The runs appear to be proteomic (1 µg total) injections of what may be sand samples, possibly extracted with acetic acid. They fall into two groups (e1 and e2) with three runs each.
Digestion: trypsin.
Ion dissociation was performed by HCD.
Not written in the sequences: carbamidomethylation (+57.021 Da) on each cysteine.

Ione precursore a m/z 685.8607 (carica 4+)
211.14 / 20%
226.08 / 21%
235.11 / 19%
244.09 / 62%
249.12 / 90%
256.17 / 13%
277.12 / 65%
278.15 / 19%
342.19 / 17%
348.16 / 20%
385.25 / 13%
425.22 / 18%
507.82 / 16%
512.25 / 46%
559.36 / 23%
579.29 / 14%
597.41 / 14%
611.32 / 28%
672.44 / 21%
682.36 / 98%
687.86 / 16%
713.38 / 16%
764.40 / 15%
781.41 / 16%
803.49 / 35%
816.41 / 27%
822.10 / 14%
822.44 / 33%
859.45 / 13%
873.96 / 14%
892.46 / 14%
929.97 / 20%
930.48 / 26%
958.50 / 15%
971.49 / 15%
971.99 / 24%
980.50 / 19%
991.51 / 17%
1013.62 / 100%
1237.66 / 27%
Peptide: FEALAAHDALVEVHGALNTVAVSFMK
Est. probability: 0.99
PTMs: none | Calculated monoisotopic mass: 2739.4054 Da | Precursor mass error: +3.0 ppm | Matched intensity: 60% | Cleavages seen: 13 of 25 | Order taken from the database: F1-E2, L4-A6, H7-V13, G15-A16, L17-N18, M25-K26
Peak labels:
278.15,y2
425.22,y3
512.25,y4
611.32,y5
682.36,y6
1237.66,y12
687.86,y13 2+
713.38,y20 3+
822.10,y24 3+
277.12,b2
348.16,b3
816.41,b16 2+
929.97,b18 2+
980.50,b19 2+
764.40,y7-NH3
971.49,b19-H2O 2+
971.99,b19-NH3 2+
249.12,a2
235.11,internal-SF
256.17,internal-ALA
822.44,y24 3+ isotope
930.48,b18 2+ isotope